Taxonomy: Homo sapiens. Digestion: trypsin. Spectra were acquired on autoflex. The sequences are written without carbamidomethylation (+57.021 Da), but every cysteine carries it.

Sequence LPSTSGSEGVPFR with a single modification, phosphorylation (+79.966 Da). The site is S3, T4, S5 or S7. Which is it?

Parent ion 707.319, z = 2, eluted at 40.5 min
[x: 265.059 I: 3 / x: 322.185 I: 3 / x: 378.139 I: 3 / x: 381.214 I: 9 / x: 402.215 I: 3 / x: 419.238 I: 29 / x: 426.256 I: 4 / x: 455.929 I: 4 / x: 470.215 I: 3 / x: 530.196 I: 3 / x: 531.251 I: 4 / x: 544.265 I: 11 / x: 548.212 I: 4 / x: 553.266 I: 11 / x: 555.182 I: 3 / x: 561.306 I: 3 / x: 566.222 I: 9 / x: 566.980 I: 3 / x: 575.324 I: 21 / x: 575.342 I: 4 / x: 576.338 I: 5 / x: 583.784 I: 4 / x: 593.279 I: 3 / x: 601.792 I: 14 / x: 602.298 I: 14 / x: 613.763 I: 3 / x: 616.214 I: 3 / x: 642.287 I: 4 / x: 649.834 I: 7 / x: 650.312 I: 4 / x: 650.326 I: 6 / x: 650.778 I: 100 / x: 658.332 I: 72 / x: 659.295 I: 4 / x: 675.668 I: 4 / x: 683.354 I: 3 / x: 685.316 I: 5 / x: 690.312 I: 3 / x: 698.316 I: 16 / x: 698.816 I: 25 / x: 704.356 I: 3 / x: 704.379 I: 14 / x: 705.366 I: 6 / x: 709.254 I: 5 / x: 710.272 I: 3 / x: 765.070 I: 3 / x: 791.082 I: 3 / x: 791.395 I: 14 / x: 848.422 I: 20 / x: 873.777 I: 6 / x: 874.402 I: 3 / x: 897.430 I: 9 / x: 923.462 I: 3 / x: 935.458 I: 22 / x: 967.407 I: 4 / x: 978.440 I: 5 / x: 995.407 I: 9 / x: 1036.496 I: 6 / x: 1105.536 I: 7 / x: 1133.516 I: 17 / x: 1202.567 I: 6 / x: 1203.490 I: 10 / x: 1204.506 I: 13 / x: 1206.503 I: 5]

A modification at S3 accounts for b3 at 378.139 and y10 at 1036.496, whereas one at T4 does not. Fits S3, not S5: b3 at 378.139, y9 at 935.458 and y10 at 1036.496. On the basis of y7 at 791.395, y8 at 848.422 and y9 at 935.458, the site that fits is S3, not S7. The modification resides on S3; written in full, LPS[+79.9663]TSGSEGVPFR.

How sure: 0.98
Assigned peaks:
PS[+79.9663] internal: 265.06
y2: 322.19
b3: 378.14
b4-H3PO4: 381.21
y3-NH3: 402.22
y3: 419.24
b5-H2O: 548.21
y11-H3PO4(2+): 553.27
b5: 566.22
y5: 575.32
y12-H3PO4(2+): 601.79
y12-H3PO4(2+) 13C: 602.30
y12(2+): 650.78
precursor-H3PO4(2+): 658.33
precursor-H2O(2+): 698.32
precursor-NH3(2+): 698.82
y6: 704.38
b7: 710.27
y7: 791.40
y8: 848.42
b10-H3PO4: 897.43
y9: 935.46
a10: 967.41
b10: 995.41
y10: 1036.50
y11-H3PO4: 1105.54
y12-H3PO4: 1202.57
y11: 1203.49